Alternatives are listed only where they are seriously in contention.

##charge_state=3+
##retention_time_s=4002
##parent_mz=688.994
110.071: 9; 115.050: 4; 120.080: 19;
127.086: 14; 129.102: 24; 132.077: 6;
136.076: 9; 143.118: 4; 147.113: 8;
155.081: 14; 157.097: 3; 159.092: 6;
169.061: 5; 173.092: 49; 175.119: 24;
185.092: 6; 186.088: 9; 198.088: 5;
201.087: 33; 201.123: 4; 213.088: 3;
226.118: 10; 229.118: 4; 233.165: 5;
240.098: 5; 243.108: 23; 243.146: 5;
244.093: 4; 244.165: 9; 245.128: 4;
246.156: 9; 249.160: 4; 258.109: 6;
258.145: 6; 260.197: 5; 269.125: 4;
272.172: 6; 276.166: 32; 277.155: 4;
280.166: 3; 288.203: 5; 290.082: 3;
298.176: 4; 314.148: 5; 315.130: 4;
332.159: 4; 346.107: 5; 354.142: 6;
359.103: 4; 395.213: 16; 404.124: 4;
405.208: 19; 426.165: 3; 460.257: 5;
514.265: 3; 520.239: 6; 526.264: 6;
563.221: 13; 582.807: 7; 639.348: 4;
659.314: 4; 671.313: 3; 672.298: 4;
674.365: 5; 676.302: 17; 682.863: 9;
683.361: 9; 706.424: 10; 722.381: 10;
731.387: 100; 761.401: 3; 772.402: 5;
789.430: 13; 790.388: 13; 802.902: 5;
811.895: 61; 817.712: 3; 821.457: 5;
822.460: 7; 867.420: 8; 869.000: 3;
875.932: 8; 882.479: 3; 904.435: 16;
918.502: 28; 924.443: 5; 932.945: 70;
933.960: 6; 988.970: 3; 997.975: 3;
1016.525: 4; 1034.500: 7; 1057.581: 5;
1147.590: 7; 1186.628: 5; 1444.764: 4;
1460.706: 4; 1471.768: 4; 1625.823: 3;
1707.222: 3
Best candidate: AEGGQ[Deamidated]C[Carbamidomethyl]PSLLFDLRDETR
Confidence in the match: near certain, 99%
Share of listed intensity explained: 51%
Cleavages seen: 13 of 17
From protein: Integrin alpha-IIb (ITGA2B, P08514)
Residues: 91-108
Species: Homo sapiens
Measured neutral mass: 2063.960 Da
Ions assigned: internal-GG 115.050, F immonium 120.080, internal-PS-CO 157.097, a2+ 173.092, y1+ 175.119, internal-PS 185.092, b2+ 201.087, internal-SL 201.123, internal-DL 229.118, b3-H2O+ 240.098, internal-EGG 244.093, b3+ 258.109, y2+ 276.166, internal-PSL-H2O 280.166, internal-Q[Deamidated]C[Carbamidomethyl] 290.082, internal-PSL 298.176, b4+ 315.130, y6++ 395.213, internal-GGQ[Deamidated]C[Carbamidomethyl] 404.124, y3+ 405.208, b5-H2O+ 426.165, internal-LRDE 514.265, y4+ 520.239, y8++ 526.264, y9++ 582.807, y10++ 639.348, y5-NH3+ 659.314, y11++ 682.863, y11++ isotope 683.361, y12-H2O++ 722.381, y12++ 731.387, y6-NH3+ 772.402, y6+ 789.430, y14-NH3++ 867.420, y14++ 875.932, y16-NH3++ 924.443, y16++ 932.945, y8-NH3+ 1034.500

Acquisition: Sample organism: Homo sapiens. Experimental condition: clinical group: histologically normal; time: adult; material: platelets; extract: SDS-PAGE gel protein fractionation; method: gel fractionation, LTQ Orbitrap Elite; fraction: 10. Digest: trypsin. The method of fragmentation was HCD.